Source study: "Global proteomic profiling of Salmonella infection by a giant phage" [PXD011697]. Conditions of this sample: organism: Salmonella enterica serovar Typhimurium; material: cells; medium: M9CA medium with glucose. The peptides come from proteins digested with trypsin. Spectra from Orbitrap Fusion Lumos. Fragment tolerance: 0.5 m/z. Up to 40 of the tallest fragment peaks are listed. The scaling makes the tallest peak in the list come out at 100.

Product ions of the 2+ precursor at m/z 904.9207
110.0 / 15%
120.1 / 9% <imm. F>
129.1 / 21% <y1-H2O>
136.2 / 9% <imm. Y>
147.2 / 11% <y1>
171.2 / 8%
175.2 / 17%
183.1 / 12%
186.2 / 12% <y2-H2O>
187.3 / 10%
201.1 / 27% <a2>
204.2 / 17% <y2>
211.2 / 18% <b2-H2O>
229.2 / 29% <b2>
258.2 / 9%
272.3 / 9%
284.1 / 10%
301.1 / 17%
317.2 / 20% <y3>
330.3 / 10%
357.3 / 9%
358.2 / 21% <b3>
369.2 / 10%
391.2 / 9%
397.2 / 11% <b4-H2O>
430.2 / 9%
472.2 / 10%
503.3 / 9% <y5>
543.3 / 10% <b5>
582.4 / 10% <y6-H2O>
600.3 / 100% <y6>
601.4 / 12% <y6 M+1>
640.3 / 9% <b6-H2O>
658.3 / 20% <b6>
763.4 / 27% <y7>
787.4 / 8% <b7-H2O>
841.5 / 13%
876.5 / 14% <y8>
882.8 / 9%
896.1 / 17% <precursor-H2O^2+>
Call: [Formyl]-EAEGQDFQLYPGELGK, 0.75
Measured neutral mass: 1807.827 Da